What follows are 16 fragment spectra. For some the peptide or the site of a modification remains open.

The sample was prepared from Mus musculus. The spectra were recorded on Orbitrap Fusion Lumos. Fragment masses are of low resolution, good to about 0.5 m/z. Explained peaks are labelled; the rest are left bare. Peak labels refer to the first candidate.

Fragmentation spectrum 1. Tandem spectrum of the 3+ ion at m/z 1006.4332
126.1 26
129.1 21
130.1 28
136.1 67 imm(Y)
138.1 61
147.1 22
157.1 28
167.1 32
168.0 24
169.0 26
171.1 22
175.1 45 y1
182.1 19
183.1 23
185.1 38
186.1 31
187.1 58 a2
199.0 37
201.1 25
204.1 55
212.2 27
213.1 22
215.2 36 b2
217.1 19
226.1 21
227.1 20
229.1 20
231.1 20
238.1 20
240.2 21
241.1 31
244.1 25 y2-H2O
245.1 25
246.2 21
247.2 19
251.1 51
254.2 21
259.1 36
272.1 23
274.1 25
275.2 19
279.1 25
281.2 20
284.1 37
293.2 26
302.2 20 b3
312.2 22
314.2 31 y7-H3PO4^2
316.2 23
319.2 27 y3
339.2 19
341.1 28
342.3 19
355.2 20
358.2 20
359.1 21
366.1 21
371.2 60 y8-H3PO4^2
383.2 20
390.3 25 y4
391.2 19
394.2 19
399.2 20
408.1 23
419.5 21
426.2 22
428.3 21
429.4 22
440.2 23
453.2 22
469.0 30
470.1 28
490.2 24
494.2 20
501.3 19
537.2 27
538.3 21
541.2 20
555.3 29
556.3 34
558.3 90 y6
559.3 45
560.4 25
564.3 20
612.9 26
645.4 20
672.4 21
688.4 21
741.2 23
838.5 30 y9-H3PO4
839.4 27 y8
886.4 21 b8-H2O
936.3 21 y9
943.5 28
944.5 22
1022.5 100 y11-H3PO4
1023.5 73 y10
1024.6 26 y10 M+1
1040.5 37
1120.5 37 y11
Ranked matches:
1) TISIDENMEPSPTGDFYPSPNS[Phospho]PAAGSR (confidence 0.95)
Backbone bonds with an ion: 10 of 27

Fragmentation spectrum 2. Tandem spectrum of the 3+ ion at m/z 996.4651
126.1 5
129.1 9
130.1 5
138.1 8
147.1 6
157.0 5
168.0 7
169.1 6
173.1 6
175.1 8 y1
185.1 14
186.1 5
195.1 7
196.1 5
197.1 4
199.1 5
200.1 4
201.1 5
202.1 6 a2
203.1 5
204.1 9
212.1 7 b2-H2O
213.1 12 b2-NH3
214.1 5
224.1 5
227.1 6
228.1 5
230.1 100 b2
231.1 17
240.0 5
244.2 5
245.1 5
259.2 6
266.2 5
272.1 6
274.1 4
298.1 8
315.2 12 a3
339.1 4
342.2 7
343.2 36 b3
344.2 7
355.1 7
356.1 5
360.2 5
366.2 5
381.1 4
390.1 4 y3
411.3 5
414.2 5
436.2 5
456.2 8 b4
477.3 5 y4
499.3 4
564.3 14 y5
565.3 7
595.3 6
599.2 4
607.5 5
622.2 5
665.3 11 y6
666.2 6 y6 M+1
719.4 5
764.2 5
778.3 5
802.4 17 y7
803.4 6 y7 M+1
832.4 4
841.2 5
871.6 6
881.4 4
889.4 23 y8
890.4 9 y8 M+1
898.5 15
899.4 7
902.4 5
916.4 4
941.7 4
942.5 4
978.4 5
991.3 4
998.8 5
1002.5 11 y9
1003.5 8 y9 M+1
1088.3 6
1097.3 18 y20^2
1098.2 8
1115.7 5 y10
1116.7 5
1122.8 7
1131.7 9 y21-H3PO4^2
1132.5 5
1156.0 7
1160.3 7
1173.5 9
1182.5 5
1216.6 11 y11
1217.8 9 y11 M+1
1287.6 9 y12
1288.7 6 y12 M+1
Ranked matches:
1) DNIIATS[Phospho]PVDSNHQQATLLSHTSSSQR (confidence 0.90)
2) DNIIAT[Phospho]SPVDSNHQQATLLSHTSSSQR (confidence 0.10)
The peaks do not settle the modification site.
Backbone bonds with an ion: 15 of 26

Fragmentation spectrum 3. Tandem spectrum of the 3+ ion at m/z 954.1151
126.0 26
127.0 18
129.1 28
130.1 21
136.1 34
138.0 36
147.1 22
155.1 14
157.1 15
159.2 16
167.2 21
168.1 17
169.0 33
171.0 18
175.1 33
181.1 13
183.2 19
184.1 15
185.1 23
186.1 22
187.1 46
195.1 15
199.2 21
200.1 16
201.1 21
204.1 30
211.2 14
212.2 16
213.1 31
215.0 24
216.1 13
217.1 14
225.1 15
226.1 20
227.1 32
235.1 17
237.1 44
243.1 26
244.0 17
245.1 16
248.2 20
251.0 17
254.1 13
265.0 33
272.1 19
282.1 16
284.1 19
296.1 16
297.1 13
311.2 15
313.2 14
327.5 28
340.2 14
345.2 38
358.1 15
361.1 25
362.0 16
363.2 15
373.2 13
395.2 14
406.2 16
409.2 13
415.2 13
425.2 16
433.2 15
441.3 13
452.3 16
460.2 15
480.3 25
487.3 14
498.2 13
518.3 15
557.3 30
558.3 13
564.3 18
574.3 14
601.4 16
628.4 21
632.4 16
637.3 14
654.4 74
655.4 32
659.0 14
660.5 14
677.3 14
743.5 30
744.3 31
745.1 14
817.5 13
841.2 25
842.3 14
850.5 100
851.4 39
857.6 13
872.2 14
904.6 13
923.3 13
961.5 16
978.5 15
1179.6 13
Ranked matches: unassigned

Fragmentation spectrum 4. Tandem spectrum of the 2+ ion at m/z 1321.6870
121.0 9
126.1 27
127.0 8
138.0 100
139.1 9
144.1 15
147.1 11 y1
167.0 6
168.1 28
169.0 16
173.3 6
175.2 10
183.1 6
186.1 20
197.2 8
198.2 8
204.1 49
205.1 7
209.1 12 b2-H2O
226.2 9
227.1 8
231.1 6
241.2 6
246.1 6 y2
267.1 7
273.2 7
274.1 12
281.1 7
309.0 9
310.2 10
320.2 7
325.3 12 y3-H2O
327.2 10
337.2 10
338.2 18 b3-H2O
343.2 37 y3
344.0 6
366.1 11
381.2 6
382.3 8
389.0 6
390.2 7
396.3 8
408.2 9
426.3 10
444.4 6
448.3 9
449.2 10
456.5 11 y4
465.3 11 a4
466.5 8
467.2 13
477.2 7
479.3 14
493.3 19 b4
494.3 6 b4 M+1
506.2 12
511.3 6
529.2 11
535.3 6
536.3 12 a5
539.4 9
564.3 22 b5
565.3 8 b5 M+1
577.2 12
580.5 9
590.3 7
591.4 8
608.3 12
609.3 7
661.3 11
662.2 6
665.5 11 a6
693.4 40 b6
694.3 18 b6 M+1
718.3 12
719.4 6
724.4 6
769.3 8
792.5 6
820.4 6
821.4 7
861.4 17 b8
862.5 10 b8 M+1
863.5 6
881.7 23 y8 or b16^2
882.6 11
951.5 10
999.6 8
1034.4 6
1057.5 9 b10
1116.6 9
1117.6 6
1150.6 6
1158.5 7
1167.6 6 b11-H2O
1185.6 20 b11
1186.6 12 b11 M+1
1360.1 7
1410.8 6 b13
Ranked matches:
1) LLEHAEPAPVQPQPSS[Phospho]PQTVLPVK (confidence 0.70)
2) LLEHAEPAPVQPQPS[Phospho]SPQTVLPVK (confidence 0.20)
3) LLEHAEPAPVQPQPSSPQT[Phospho]VLPVK (confidence 0.10)
The peaks do not settle the modification site.

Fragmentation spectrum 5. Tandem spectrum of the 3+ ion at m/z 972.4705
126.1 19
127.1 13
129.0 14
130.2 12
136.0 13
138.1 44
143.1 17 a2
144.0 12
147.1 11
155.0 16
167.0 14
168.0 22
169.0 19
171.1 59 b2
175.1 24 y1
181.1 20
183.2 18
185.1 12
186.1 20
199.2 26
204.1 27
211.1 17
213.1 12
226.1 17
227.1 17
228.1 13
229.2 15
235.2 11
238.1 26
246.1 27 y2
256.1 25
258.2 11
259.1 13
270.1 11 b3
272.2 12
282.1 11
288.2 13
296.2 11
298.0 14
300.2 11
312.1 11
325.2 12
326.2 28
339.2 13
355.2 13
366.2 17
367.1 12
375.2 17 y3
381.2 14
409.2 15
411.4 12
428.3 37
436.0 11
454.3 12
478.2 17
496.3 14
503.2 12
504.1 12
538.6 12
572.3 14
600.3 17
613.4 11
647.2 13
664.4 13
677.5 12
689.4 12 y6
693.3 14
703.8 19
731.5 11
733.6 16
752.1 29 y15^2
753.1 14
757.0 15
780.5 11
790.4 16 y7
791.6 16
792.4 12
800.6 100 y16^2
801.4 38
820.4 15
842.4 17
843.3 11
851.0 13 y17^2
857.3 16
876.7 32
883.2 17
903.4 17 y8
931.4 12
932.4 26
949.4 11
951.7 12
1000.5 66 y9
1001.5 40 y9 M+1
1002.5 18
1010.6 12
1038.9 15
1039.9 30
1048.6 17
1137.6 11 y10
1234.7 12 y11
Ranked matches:
1) VAVPTGPT[Phospho]PLDSTPPGGGPHPLTGQEEAR (confidence 0.60)
2) VAVPTGPTPLDS[Phospho]TPPGGGPHPLTGQEEAR (confidence 0.15)
3) VAVPTGPTPLDST[Phospho]PPGGGPHPLTGQEEAR (confidence 0.15)
4) VAVPT[Phospho]GPTPLDSTPPGGGPHPLTGQEEAR (confidence 0.10)
The peaks do not settle the modification site.

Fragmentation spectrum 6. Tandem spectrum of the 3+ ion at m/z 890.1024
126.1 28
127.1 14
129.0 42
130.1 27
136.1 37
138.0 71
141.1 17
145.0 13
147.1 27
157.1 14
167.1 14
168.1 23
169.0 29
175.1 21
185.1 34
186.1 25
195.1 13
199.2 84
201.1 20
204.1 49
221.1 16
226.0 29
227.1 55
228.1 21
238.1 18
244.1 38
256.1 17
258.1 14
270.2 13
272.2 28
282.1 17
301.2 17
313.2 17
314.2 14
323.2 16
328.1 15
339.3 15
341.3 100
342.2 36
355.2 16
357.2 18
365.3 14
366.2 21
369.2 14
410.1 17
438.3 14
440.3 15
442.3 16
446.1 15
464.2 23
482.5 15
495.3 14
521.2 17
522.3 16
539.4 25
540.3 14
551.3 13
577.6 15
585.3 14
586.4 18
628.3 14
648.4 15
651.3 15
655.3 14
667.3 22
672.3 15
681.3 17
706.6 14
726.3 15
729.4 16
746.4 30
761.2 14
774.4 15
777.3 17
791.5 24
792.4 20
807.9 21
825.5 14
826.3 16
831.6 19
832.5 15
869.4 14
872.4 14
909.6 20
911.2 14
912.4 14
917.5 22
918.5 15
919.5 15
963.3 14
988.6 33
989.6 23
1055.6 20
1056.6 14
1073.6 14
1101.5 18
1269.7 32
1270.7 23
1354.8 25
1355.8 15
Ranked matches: not identified

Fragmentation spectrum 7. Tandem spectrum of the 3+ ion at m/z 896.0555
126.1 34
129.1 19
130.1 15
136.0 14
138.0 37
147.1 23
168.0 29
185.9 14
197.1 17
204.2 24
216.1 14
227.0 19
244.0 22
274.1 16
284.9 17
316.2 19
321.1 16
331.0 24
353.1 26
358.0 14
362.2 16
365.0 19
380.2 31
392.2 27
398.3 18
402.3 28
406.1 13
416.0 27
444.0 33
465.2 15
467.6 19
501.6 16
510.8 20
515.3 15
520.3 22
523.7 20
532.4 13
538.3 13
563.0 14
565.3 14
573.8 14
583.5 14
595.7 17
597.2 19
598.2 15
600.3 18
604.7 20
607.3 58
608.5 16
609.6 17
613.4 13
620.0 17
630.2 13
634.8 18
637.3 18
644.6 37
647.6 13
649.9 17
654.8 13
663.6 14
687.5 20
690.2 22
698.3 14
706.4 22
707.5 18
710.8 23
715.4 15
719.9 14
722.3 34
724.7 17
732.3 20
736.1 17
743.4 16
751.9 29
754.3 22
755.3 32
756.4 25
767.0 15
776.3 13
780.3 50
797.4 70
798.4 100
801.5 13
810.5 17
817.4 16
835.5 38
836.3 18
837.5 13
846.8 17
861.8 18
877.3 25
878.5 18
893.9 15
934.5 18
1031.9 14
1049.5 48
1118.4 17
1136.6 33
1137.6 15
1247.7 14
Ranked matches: no reliable match

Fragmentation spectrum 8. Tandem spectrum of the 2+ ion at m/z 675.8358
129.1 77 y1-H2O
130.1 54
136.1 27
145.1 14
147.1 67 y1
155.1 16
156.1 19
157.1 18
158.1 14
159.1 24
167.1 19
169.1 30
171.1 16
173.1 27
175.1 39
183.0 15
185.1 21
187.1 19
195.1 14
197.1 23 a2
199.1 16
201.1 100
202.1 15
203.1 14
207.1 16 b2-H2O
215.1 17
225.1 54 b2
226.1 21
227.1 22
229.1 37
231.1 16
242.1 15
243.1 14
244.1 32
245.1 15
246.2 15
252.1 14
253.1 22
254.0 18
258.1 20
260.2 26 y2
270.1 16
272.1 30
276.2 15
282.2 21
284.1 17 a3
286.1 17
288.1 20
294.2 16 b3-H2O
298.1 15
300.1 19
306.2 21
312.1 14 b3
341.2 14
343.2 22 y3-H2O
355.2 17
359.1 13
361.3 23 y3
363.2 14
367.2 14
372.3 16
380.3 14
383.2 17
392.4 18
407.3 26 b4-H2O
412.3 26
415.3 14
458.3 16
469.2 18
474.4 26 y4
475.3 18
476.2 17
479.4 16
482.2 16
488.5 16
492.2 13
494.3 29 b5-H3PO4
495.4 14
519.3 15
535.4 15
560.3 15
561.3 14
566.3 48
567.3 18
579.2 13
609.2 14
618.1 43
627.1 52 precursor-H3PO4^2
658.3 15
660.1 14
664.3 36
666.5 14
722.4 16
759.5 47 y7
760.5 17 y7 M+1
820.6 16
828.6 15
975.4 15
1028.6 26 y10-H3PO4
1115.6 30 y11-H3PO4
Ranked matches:
1) HSSIS[Phospho]PSTLTLK (confidence 0.85)
2) HSS[Phospho]ISPSTLTLK (confidence 0.10)
The peaks do not settle the modification site.
Backbone bonds with an ion: 7 of 11

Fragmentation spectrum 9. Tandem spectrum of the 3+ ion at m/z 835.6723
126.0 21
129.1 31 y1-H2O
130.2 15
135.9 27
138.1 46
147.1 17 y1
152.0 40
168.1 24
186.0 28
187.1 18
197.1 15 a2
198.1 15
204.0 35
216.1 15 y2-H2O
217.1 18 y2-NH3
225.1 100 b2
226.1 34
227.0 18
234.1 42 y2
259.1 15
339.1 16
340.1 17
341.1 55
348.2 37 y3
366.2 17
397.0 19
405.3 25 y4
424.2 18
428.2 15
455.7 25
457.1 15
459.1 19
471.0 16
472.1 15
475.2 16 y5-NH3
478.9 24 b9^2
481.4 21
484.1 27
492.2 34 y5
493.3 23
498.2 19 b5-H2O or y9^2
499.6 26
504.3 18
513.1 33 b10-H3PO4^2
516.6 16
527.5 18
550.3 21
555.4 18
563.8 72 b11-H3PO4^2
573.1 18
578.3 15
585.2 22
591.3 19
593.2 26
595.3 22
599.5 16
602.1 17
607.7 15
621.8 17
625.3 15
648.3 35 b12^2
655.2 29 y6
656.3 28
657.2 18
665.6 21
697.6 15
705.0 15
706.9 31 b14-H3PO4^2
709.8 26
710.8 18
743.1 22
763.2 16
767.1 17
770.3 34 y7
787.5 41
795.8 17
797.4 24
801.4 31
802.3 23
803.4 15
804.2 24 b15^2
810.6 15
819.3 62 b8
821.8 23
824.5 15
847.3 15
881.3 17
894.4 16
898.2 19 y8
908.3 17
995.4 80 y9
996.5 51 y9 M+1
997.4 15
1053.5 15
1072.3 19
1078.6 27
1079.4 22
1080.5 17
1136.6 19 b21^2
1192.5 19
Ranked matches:
1) HSGFSTSDHS[Phospho]TANTPQDYSGNSK (confidence 0.80)
2) HSGFSTSDHST[Phospho]ANTPQDYSGNSK (confidence 0.10)
The peaks do not settle the modification site.

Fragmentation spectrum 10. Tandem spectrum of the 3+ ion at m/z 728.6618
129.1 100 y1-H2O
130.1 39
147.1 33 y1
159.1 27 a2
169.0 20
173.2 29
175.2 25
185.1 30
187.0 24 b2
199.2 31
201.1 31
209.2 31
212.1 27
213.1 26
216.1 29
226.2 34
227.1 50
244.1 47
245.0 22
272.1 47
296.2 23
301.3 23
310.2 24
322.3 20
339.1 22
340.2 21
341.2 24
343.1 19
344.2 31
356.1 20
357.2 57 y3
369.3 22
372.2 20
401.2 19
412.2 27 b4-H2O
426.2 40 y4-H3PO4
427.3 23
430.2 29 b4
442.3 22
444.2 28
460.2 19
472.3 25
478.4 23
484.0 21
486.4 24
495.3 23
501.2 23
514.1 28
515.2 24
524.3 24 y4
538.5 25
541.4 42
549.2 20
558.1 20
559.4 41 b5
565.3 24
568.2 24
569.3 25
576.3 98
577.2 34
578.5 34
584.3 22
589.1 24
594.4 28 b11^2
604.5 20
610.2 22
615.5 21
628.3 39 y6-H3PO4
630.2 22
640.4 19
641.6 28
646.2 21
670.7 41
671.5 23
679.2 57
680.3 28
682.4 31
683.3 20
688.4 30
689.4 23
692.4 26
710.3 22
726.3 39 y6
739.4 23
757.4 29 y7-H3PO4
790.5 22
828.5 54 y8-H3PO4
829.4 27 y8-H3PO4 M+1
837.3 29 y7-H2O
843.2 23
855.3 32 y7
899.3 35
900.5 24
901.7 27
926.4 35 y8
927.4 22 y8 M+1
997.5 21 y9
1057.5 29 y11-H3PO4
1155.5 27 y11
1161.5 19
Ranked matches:
1) VSKDEVQNEGTAAESDS[Phospho]PLK (confidence 0.98)
Backbone bonds with an ion: 11 of 19

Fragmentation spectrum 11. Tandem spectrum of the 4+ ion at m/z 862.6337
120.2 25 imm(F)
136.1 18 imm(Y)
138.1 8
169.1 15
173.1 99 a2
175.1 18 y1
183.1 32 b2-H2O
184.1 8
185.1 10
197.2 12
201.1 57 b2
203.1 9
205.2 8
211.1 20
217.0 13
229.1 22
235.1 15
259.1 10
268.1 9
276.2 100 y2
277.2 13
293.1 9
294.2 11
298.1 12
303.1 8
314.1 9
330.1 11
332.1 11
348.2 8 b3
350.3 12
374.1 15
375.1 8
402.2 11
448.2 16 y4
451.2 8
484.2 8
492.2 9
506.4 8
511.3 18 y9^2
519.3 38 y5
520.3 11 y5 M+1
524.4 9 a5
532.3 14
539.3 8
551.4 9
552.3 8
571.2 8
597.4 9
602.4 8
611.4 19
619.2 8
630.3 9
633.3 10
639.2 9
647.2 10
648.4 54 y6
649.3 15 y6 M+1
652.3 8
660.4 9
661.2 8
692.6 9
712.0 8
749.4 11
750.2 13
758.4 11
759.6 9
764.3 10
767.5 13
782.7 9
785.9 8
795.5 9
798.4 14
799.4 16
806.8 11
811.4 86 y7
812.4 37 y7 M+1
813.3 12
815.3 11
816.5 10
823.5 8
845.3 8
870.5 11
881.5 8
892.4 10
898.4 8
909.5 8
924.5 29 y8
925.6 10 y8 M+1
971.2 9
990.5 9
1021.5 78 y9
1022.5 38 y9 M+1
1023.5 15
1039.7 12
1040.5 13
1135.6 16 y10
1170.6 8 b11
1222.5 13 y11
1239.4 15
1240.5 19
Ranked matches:
1) SLFGFSGSHSYS[Phospho]PITVESDFSNPLYEAGDTR (confidence 0.50)
2) SLFGFSGSHSYSPIT[Phospho]VESDFSNPLYEAGDTR (confidence 0.15)
3) SLFGFSGSHSYSPITVES[Phospho]DFSNPLYEAGDTR (confidence 0.15)
4) SLFGFSGSHS[Phospho]YSPITVESDFSNPLYEAGDTR (confidence 0.05)
5) none of these (confidence 0.15)
The peaks do not settle the modification site.

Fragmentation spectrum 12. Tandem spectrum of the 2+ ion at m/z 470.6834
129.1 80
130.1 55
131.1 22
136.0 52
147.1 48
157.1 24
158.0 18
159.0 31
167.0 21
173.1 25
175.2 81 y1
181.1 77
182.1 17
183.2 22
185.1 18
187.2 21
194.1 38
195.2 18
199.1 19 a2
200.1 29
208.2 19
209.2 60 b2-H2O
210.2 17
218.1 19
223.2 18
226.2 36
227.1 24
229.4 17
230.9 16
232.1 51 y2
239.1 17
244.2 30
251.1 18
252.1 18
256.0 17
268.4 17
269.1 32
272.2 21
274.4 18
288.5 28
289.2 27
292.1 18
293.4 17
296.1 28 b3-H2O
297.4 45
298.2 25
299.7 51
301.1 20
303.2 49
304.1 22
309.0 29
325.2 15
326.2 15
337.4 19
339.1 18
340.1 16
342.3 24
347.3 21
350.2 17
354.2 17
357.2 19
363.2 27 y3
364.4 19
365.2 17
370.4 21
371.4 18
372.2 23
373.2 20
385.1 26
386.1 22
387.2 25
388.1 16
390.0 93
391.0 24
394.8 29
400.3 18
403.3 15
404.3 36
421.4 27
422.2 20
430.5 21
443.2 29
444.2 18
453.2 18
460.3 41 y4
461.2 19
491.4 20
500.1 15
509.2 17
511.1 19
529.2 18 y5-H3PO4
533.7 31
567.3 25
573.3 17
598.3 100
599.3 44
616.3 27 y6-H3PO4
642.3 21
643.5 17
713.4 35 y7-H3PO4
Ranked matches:
1) EPSS[Phospho]PMGR (confidence 0.65)
2) EPS[Phospho]SPMGR (confidence 0.35)
The peaks do not settle the modification site.

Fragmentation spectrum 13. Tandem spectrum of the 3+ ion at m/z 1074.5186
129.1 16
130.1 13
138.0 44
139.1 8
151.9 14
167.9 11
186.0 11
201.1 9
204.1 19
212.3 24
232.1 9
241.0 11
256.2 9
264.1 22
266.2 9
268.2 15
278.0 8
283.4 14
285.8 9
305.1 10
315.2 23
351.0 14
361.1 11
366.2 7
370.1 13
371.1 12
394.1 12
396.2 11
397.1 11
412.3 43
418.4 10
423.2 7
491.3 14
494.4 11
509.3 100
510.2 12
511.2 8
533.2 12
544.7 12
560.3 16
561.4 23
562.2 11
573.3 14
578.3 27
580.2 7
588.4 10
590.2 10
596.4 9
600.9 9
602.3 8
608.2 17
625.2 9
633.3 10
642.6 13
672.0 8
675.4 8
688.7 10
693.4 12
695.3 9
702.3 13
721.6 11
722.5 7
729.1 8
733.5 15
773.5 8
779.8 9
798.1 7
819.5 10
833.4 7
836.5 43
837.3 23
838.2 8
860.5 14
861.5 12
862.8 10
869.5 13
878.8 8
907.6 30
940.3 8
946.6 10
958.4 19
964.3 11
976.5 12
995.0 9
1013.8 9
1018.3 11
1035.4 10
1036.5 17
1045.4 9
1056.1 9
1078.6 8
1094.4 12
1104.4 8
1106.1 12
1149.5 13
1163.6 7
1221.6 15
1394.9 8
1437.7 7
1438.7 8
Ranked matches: no confident match

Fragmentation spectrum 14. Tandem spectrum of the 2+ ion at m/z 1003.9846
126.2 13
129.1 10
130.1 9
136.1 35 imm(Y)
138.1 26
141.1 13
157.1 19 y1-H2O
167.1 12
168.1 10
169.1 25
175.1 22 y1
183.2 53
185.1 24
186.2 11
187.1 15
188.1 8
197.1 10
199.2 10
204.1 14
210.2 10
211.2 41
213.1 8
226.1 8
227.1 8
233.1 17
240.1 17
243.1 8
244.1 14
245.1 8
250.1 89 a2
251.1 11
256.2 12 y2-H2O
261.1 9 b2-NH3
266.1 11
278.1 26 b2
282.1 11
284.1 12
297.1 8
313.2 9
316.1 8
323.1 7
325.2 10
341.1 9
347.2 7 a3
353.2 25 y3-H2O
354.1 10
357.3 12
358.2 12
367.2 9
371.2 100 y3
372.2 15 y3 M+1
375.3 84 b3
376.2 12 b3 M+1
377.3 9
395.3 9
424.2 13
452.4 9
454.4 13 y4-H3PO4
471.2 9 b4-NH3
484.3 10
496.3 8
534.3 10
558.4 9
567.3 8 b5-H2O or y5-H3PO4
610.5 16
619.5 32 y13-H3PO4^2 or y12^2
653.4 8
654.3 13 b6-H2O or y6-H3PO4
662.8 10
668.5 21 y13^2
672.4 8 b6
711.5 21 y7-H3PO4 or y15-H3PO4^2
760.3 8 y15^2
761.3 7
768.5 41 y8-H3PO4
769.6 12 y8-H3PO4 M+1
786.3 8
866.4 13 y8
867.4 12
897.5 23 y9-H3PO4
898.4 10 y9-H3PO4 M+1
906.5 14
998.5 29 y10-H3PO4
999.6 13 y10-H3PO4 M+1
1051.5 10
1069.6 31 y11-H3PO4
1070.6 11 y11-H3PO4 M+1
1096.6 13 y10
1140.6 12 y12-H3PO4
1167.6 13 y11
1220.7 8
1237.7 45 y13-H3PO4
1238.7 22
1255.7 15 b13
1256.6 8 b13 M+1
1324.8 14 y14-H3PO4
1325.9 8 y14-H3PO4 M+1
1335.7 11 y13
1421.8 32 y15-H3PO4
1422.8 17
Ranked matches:
1) NYPLPSPAATEGGSLT[Phospho]PVR (confidence 0.99)
Backbone bonds with an ion: 10 of 18

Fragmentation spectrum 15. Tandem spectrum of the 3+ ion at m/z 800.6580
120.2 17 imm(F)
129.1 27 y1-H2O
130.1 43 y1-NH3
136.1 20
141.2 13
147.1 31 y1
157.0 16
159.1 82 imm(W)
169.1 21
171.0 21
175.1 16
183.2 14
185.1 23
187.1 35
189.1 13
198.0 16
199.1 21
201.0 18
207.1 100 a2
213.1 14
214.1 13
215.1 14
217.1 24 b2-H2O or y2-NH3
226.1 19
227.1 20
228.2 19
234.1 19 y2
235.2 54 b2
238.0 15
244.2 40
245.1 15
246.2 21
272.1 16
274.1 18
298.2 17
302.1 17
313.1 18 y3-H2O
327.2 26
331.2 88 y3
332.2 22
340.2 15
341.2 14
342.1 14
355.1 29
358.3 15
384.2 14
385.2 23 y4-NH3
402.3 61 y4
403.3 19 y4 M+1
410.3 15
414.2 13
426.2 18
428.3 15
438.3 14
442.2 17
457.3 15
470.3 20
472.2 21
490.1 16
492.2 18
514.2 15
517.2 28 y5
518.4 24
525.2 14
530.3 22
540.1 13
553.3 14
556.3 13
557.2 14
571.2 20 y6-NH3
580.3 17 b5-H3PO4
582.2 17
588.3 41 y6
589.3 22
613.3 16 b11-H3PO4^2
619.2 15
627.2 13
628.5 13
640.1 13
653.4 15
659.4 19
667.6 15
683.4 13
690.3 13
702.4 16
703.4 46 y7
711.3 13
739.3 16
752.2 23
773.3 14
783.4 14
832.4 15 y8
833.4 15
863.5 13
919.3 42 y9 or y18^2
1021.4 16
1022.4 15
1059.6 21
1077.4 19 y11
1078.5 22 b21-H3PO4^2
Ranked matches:
1) SFFT[Phospho]DGSLDSWGTSEDADAPSK (confidence 0.35)
2) SFFTDGSLDS[Phospho]WGTSEDADAPSK (confidence 0.35)
3) SFFTDGS[Phospho]LDSWGTSEDADAPSK (confidence 0.15)
4) SFFTDGSLDSWGT[Phospho]SEDADAPSK (confidence 0.10)
The peaks do not settle the modification site.

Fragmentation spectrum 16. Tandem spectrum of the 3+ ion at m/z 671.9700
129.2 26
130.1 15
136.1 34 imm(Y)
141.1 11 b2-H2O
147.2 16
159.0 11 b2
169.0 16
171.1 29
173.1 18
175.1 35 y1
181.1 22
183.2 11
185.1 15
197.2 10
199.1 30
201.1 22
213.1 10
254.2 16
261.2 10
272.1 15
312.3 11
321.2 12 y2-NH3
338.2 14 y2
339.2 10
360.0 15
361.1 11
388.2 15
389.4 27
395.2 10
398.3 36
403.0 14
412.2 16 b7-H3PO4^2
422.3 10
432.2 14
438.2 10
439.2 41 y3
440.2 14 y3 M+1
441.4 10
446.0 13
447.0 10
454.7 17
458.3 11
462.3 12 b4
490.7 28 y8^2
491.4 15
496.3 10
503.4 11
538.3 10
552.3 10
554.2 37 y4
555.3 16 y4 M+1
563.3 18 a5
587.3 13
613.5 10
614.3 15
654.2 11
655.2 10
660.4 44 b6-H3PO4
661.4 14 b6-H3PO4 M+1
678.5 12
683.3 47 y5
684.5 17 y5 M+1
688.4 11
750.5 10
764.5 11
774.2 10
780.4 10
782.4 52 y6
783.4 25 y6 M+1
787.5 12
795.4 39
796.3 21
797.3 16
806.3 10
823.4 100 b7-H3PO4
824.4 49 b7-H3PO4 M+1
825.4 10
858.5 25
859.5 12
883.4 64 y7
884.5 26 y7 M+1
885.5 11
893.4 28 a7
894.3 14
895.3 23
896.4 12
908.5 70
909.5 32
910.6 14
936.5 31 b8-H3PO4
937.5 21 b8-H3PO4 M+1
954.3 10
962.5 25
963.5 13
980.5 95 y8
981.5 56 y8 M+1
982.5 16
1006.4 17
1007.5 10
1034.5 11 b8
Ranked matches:
1) GTFRES[Phospho]YIPTVEDTYR (confidence 0.95)
Backbone bonds with an ion: 10 of 15